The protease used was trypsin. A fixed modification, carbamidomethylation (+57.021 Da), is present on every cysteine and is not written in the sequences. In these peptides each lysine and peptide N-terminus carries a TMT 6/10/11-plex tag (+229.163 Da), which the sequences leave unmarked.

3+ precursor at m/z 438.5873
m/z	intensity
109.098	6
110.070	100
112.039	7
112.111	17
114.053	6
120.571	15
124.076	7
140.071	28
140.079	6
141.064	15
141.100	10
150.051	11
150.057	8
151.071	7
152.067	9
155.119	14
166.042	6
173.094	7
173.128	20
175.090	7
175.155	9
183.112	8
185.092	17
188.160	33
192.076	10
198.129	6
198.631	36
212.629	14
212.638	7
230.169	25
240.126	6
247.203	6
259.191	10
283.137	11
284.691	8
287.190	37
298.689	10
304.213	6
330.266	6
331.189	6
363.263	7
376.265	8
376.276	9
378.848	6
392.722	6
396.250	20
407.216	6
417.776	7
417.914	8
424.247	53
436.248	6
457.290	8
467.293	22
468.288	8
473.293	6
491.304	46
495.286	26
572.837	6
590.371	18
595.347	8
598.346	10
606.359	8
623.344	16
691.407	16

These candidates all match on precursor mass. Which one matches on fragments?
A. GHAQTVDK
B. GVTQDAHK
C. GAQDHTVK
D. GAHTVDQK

Option A, GHAQTVDK.

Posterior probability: 0.99
Marked peaks: imm. H = 110.070 | b2^2+ = 212.629 | whole tag = 230.169 | b1 = 287.190 | y1 = 376.276 | a2 = 396.250 | b2 = 424.247 | a3 = 467.293 | y2-H2O = 473.293 | y2 = 491.304 | b3 = 495.286 | y3 = 590.371 | a4 = 595.347 | b4 = 623.344 | y4 = 691.407